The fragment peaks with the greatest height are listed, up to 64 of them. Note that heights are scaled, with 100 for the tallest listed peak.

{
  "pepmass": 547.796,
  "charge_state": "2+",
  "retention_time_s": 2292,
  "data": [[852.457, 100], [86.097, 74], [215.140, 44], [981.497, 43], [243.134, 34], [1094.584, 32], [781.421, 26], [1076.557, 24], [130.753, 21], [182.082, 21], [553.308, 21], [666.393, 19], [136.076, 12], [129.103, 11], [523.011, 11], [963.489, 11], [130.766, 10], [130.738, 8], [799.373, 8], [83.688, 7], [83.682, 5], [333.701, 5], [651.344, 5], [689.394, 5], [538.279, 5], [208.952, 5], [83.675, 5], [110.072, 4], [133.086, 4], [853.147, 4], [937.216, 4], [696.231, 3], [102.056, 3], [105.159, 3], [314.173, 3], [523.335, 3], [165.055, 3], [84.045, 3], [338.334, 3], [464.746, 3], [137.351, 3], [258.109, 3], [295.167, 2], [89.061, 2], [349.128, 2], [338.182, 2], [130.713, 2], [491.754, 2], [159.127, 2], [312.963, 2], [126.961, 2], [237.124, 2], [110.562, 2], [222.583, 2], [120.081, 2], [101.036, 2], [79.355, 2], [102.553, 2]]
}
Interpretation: IEADISKRY
Estimated confidence: 99%
Modifications: none
Formula: C48H79N13O16
Bond coverage: 7 of 8
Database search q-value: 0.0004
Neutral mass: 1093.577 Da
Stretches of unproven order: S6-K7
Peak identities:
  84.045 E-18 immonium
  86.097 L/I immonium
  102.056 E immonium
  136.076 Y immonium
  182.082 y1
  215.140 a2
  243.134 b2
  314.173 b3
  333.701 y5^2
  338.182 y2
  553.308 y4
  666.393 y5
  781.421 y6
  852.457 y7
  963.489 y8-18
  981.497 y8
  1094.584 parent

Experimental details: Taxonomy: Homo sapiens. Sample conditions: material: lung tumor tissue; clinical group: non-small cell lung carcinoma; extract: MHC class I immunoprecipitation (W6/32), eluted peptides. The samples were not digested with a protease. Acquisition was done on orbitrap.